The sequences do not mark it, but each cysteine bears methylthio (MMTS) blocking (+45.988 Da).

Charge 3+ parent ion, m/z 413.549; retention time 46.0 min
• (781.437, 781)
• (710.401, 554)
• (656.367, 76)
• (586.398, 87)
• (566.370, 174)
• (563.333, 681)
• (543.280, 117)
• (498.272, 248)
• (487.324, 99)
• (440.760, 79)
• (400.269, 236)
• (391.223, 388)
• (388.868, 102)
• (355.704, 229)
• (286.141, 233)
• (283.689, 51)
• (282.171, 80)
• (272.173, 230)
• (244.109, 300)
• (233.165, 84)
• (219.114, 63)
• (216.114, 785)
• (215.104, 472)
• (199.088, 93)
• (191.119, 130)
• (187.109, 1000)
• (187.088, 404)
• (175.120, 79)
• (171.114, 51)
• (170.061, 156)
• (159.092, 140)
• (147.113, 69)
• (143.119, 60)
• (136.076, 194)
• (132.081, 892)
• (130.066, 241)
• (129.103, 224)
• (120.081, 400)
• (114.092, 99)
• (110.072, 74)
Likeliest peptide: GWDVAFYKPR [99%]
PTMs: none; Chemical formula: C60H83N15O14; Matched intensity: 71%; Cleavages seen: 8 of 9; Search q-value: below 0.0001; Source protein: Vacuolar membrane protease (PFF1, P38244); Protein's organism: Saccharomyces cerevisiae
Ions assigned:
187.11: internal DV-CO
216.11: a2
781.44: y6
563.33: y4
710.40: y5
215.10: internal DV
120.08: imm F
391.22: y6++
244.11: b2
498.27: y8++
400.27: y3
286.14: internal DVA
272.17: y2
355.70: y5++
136.08: imm Y
159.09: imm W
191.12: internal AF-CO
282.17: y4++
440.76: y7++
175.12: y1
219.11: internal AF
143.12: internal VA-CO
171.11: internal VA

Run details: The sample was sourced from Saccharomyces cerevisiae. Conditions of this sample: material: mitochondria; method: Orbitrap Exploris 480, DDA positive mode. The digest was prepared with trypsin.